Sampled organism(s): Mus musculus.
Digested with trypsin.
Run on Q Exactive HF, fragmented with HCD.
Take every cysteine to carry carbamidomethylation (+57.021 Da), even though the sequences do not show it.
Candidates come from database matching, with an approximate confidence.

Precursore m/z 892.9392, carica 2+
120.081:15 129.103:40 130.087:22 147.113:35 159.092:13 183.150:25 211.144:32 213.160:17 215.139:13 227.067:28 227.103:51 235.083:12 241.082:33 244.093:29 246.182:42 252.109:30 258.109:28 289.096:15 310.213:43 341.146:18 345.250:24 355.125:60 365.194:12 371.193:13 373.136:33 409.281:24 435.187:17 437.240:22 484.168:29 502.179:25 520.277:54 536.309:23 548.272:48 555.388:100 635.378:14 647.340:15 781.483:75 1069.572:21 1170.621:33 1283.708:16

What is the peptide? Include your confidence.
EDQELTCQPEPLVVK
Probability: 0.99

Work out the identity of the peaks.
555.39 y5 | 781.48 y7 | 355.13 b3-H2O | 227.10 internal PE | 310.21 internal PLV | 246.18 y2 | 129.10 y1-H2O | 147.11 y1 | 373.14 b3 | 1170.62 y10 | 211.14 internal PL | 244.09 internal DQ | 484.17 b4-H2O | 227.07 b2-H2O | 258.11 internal QE | 502.18 b4 | 183.15 internal PL-CO | 345.25 y3 | 409.28 internal PLVV | 536.31 internal PEPLV | 437.24 internal PEPL | 130.09 y1-NH3 | 1069.57 y9 | 213.16 internal LV | 1283.71 y11 | 289.10 internal CQ | 635.38 internal PEPLVV | 215.14 internal LT | 371.19 internal QEL

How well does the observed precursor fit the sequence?
The theoretical m/z is 892.9404, which gives an error of -1.3 ppm.